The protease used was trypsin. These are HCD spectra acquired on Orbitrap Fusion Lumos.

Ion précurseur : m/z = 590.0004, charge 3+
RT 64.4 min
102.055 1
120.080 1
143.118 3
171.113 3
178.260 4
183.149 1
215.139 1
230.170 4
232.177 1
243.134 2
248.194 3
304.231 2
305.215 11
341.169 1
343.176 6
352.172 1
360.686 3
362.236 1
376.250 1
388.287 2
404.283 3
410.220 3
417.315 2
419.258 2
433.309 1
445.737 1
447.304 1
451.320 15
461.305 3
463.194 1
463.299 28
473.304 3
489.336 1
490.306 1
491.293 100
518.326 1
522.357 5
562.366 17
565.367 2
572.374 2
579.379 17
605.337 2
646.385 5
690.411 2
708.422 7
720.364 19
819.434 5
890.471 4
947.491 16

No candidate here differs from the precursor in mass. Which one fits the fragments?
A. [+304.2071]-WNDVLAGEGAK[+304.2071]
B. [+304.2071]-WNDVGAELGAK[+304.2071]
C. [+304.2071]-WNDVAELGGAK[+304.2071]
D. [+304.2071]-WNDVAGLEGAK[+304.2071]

Option D: [+304.2071]-WNDVAGLEGAK[+304.2071]. Matched b and y ions by option: 8 for A, 8 for B, 8 for C and 10 for D.

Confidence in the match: 99%
Marked peaks:
102.055,imm(E)
143.118,VA-28 internal
171.113,VA internal
215.139,LE-28 internal
243.134,LE internal
305.215,whole tag
433.309,y_1-18
451.320,y_1
463.299,a_1
491.293,b_1
522.357,y_2
579.379,y_3
605.337,b_2
690.411,y_4-18
708.422,y_4
720.364,b_3
819.434,b_4
890.471,b_5
947.491,b_6